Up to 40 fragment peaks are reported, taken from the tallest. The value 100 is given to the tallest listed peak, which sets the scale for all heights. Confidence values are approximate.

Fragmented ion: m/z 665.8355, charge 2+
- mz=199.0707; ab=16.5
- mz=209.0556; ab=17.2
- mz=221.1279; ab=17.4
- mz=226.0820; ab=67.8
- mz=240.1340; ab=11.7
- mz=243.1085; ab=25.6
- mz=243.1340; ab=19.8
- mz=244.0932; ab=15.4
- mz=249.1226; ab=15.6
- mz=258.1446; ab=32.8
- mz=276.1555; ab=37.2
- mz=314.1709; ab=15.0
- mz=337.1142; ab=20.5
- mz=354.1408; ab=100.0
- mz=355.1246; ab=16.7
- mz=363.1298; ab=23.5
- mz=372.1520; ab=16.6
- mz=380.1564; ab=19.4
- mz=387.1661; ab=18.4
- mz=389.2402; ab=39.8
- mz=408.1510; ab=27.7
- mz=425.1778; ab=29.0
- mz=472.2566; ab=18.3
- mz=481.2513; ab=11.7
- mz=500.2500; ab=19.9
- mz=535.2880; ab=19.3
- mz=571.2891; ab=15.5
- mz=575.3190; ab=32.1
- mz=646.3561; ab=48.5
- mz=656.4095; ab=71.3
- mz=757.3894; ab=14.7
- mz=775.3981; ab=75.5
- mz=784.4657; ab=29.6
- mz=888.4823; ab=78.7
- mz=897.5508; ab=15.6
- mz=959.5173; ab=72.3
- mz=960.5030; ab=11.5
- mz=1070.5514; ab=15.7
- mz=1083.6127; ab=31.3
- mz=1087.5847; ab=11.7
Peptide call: ENQALEAWIEK
Chance of being right: 99%
Not ruled out: none
PTMs: none | Precursor mass error: -0.0 ppm | Cleavages seen: 8 of 10 | Protein: Phosphomethylpyrimidine synthase (thiC, Q8KCH9) | Taxon: Chlorobaculum tepidum | Precursor neutral mass: 1329.656 Da
Peak labels: 276.1555 y(2); 389.2402 y(3); 575.3190 y(4); 646.3561 y(5); 775.3981 y(6); 888.4823 y(7); 959.5173 y(8); 1087.5847 y(9); 244.0932 b(2); 372.1520 b(3); 258.1446 y(2)-H2O; 757.3894 y(6)-H2O; 1070.5514 y(9)-NH3; 535.2880 y(9)-H2O^2; 226.0820 b(2)-H2O; 354.1408 b(3)-H2O; 355.1246 b(3)-NH3; 425.1778 b(4)-H2O; 243.1085 int(NQ); 243.1340 int(LE); 314.1709 int(ALE); 387.1661 int(EAW); 500.2500 int(LEAW)
Apparently also in the isolation window: FTGELQPGITLR, 2+, precursor 666.37. Ions: 249.1226 b(2); 656.4095 y(6); 784.4657 y(7); 897.5508 y(8); 1083.6127 y(10)

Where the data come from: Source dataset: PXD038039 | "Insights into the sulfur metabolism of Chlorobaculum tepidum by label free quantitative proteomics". The sample derives from Chlorobaculum tepidum TLS. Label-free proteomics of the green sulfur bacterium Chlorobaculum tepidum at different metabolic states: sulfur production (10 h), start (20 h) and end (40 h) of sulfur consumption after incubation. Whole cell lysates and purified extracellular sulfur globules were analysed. Conditions of this sample: material: whole cell lysate; time: 40 hours post incubation. Protease for the digest: trypsin. Spectra were acquired by HCD fragmentation.